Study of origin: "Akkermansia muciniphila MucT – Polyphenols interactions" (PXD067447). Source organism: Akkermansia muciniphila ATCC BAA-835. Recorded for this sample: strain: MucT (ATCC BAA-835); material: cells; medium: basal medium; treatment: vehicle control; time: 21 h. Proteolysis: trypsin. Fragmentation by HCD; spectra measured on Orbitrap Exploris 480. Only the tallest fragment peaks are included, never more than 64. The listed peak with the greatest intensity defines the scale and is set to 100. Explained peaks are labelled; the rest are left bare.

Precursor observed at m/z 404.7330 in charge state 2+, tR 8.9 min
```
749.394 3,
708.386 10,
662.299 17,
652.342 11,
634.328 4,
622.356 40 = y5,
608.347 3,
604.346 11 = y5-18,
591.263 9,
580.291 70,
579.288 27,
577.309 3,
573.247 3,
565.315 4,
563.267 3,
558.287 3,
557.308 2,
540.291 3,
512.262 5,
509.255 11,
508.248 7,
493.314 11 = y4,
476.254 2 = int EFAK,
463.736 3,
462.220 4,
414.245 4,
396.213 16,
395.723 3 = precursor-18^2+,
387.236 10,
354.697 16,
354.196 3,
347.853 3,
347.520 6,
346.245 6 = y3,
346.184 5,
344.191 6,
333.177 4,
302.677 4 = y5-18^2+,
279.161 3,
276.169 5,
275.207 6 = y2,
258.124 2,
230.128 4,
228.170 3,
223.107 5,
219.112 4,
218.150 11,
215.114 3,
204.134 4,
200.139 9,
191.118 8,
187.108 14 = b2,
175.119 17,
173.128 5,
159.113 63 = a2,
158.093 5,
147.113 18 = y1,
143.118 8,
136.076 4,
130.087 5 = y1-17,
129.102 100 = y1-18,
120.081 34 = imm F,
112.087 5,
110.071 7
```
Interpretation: SVEFAKK (very strong, 99%)
Calculated mass: 807.4491 Da
Intensity explained: 45%
Bonds covered: 5 of 6
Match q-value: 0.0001
Source protein: Aspartokinase (Amuc_1965, B2UNR2)
Taxon: Akkermansia muciniphila
Precursor neutral mass: 807.451 Da
Order not shown by the fragments: S1-V2
Likely interfering peptide: FAEEDAK (2+), giving 218.150: y2 | 219.112: b2 | 333.177: y3 | 462.220: y4 | 591.263: y5 | 662.299: y6